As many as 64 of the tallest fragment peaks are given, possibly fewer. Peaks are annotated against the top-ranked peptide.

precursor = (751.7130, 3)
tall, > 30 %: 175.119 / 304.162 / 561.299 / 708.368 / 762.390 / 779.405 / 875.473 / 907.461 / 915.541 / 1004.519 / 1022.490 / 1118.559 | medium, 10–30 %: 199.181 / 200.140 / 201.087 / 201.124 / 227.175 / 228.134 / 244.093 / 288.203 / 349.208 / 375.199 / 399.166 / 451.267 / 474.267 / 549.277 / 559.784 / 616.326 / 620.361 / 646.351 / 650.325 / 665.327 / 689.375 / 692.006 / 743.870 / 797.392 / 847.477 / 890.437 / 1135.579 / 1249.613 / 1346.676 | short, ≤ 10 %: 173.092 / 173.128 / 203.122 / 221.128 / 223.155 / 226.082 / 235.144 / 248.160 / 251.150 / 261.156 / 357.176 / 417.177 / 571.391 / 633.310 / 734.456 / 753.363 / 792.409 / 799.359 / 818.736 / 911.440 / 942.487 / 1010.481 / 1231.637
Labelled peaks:
m/z 708.368: y(6)
m/z 779.405: y(7)
m/z 1022.490: y(9)
m/z 175.119: y(1)
m/z 561.299: y(5)
m/z 907.461: y(8)
m/z 1004.519: b(8)
m/z 1118.559: b(9)
m/z 762.390: b(6)
m/z 304.162: y(2)
m/z 875.473: b(7)
m/z 375.199: y(3)
m/z 890.437: b(15)++
m/z 200.140: int(NL-CO)
m/z 1346.676: b(11)
m/z 549.277: int(YRQT)
m/z 244.093: int(EN)
m/z 474.267: y(4)
m/z 228.134: int(NL)
m/z 559.784: b(9)++
m/z 1249.613: y(11)
m/z 616.326: b(10)++
m/z 665.327: b(11)-NH3++
m/z 847.477: a(7)
m/z 201.087: int(AE)
m/z 1135.579: y(10)
m/z 1231.637: b(10)
m/z 357.176: int(NLE)
m/z 173.092: int(AE-CO)
m/z 226.082: int(EN-H2O)
m/z 235.144: a(2)
Candidates, best first:
  VYRQTNLENLDQAFSVAER - 99%
PTMs: none
Calculated monoisotopic mass: 2252.1186 Da
Cleavages seen: 13 of 18
Source protein: Plectin (PLEC, Q15149)
Protein positions: 347-365
Species: Homo sapiens
Neutral mass: 2252.117 Da
Order taken from the database: V1-N6

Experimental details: The sample was prepared from Homo sapiens. Calmodulin and the plectin actin-binding domain cross-linked with DSS (disuccinimidyl suberate), digested, and analysed by LC-MS/MS on a Q Exactive. Conditions of this sample: material: protein complex of calmodulin and plectin actin-binding domain; treatment: cross-linking with DSS (disuccinimidyl suberate); method: LC-MS/MS, Q Exactive. Enzyme: trypsin. Which fragmentation method? HCD.